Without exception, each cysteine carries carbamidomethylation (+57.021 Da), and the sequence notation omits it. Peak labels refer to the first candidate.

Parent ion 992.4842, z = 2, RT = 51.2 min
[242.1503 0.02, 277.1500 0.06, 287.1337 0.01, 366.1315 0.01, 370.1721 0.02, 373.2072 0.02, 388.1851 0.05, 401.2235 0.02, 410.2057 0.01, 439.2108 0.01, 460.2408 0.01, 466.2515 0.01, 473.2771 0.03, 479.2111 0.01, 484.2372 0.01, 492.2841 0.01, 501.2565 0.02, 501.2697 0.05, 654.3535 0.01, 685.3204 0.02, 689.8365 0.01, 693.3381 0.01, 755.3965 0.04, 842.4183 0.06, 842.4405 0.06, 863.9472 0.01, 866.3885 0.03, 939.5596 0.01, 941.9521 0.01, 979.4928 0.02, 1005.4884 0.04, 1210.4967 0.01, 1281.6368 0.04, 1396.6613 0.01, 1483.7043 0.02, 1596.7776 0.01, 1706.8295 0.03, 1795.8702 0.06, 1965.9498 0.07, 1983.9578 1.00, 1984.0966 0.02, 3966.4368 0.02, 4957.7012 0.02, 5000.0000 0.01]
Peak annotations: 654.3535 -> y5, 755.3965 -> y6, 842.4183 -> y7, 1005.4884 -> y8, 1281.6368 -> y10, 1396.6613 -> y11, 1483.7043 -> y12, 1596.7776 -> y13, 1795.8702 -> y15, 941.9521 -> y16^2, 388.1851 -> b4, 501.2697 -> b5, 866.3885 -> b8, 373.2072 -> y3-17, 473.2771 -> y4-18, 689.8365 -> y11-18^2, 1706.8295 -> y14-18, 370.1721 -> b4-18, 484.2372 -> b5-17, 685.3204 -> b7-18, 1983.9578 -> prec, 287.1337 -> SAQ internal, 366.1315 -> SDY internal, 479.2111 -> ISDY internal
Assignment: TSAQISDYLYSTYTDKK
Conf.: 0.99
Calculated mass: 1982.9473 Da
Precursor mass error: +3.3 ppm
Matched intensity: 79%
Bond coverage: 11 of 16

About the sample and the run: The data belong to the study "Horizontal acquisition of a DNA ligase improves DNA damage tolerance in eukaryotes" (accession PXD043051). Sampled organism(s): Adineta vaga. The sample: material: whole animal soluble protein extract. The protease here was trypsin. Instrument of acquisition: timsTOF Pro.